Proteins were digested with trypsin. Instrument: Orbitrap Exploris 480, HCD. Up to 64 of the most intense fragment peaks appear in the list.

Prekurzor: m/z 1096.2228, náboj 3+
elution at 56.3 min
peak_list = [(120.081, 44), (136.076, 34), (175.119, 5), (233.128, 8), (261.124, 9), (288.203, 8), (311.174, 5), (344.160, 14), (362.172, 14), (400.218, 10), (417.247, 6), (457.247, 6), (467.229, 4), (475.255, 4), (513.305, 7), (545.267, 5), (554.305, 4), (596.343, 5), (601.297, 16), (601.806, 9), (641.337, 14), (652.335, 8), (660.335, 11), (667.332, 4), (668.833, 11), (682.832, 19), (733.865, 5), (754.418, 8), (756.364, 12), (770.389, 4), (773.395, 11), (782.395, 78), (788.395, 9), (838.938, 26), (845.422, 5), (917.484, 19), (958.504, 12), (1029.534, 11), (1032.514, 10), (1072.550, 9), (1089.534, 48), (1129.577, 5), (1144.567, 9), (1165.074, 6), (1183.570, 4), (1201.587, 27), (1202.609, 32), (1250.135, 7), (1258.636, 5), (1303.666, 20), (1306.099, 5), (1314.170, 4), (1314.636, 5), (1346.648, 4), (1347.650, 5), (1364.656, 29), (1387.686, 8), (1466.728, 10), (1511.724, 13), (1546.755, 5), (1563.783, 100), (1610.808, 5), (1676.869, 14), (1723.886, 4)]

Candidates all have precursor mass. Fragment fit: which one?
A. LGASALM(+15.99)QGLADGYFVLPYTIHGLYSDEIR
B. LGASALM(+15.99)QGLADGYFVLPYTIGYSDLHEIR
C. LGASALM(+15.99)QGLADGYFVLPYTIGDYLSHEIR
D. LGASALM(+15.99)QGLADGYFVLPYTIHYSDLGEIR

C

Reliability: secure
Interpreted peaks:
120.081 → imm(F)
136.076 → imm(Y)
175.119 → y1
233.128 → int PY-CO
261.124 → int PY
288.203 → y2
311.174 → b4-H2O
344.160 → int PYT-H2O
362.172 → int PYT
400.218 → b5
417.247 → y3
467.229 → int GYFV
475.255 → int LPYT
513.305 → b6
545.267 → y9^2
554.305 → y4
596.343 → b7-CH4SO
601.806 → y10^2
641.337 → y5
652.335 → y11^2
660.335 → b7
733.865 → y12^2
754.418 → y6
770.389 → b8-H2O
773.395 → y13-H2O^2
782.395 → y13^2
788.395 → b8
838.938 → y14^2
845.422 → b9
917.484 → y7
958.504 → b10
1029.534 → b11
1032.514 → y8
1089.534 → y9
1129.577 → y19^2
1144.567 → b12
1165.074 → y20^2
1183.570 → b13-H2O
1201.587 → b13
1202.609 → y10
1250.135 → y22^2
1303.666 → y11
1314.170 → y23^2
1346.648 → b14-H2O
1347.650 → b14-H2O isotope
1364.656 → b14
1387.686 → y24^2
1466.728 → y12
1511.724 → b15
1546.755 → y13-NH3
1563.783 → y13
1610.808 → b16
1676.869 → y14
1723.886 → b17